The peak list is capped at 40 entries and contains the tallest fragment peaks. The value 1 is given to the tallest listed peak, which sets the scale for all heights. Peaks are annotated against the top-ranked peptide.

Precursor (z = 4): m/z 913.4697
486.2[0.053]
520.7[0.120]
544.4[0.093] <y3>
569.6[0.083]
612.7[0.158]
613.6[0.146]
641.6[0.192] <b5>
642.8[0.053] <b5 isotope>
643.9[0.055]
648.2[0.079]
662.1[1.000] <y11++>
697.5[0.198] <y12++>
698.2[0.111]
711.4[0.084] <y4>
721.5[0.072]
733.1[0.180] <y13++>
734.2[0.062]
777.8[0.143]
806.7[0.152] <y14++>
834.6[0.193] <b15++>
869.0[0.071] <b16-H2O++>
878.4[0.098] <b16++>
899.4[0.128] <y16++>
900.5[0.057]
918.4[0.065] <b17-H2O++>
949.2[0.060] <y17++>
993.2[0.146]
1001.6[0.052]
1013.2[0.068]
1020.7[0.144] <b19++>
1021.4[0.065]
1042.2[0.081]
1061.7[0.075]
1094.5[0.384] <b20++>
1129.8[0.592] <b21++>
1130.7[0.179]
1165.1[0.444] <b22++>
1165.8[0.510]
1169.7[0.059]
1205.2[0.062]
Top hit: (tmt)-GASPVPESSLTADLLSVDAFAAPSPASTAS(ph)PAK(tmt) (confidence 0.85); else something unlisted (confidence 0.15)
Mods: a TMT 6/10/11-plex tag on the N-terminus, phosphorylation on S30 and a TMT 6/10/11-plex tag on K33 | Molecular formula: C152[13C]8H259N36[15N]2O56P | Calculated mass: 3649.8534 Da | Mass error: -1.0 ppm | Matched intensity: 63% | Protein match: Clathrin coat assembly protein AP180 (Snap91, Q61548) | Location: 598-630 | Species: Mus musculus

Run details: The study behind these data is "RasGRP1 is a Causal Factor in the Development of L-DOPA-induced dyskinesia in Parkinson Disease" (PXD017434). Organism(s): Mus musculus. Recorded for this sample: material: striatum; treatment: L-DOPA; extract: phosphopeptide enrichment (Fe-NTA). The proteins were cleaved with trypsin. These are CID spectra acquired on Orbitrap Fusion. Fragments were measured at unit resolution, so match them within 0.5 m/z.